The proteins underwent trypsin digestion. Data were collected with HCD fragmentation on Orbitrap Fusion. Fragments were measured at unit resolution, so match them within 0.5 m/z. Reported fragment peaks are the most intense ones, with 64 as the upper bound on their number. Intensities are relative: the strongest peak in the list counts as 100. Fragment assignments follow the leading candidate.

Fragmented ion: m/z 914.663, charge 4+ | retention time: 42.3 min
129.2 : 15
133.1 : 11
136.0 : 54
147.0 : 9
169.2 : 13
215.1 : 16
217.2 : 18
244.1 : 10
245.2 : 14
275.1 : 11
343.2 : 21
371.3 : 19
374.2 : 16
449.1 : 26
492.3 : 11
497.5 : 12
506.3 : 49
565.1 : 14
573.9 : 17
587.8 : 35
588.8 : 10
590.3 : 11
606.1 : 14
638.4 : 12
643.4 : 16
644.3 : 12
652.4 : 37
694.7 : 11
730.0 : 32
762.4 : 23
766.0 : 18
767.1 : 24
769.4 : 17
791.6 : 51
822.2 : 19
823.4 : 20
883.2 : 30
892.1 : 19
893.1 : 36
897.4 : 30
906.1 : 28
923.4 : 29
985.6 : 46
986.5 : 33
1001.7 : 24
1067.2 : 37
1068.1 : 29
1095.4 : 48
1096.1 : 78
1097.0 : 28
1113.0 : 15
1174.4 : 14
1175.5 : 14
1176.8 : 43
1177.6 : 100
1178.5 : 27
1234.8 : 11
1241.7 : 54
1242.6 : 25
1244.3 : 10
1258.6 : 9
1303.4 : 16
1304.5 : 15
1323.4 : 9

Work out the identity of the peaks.
y1 at 147.0 | y4^2 at 245.2 | y5 at 590.3 | y8 at 923.4 | y13^2 at 791.6 | y17^2 at 985.6 | y18^2 at 1067.2 | y19^2 at 1095.4 | y20^2 at 1176.8 | y21^2 at 1241.7 | y22^2 at 1323.4 | b5 at 606.1 | b6 at 769.4 | b7 at 897.4 | b7^2 at 449.1 | b8^2 at 506.3 | b9 at 1174.4 | b9^2 at 587.8 | b10 at 1303.4 | b10^2 at 652.4 | b12^2 at 762.4 | b20^2 at 1244.3 | y1-18 at 129.2 | imm Y at 136.0 | b10 iso1 at 1304.5

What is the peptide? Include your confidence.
{"HTHDDYQNYEYGYSVSDRQQFVGEFTGERK": "99%"}

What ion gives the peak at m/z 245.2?
At m/z 245.2: y4^2, corresponding to the last 4 residues (GERK), charge 2+.

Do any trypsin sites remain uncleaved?
The chain stayed uncut after R18 and R29, which makes 2.

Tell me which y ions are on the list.
y1, y4, y5, y8, y13, y17, y18, y19, y20, y21 and y22.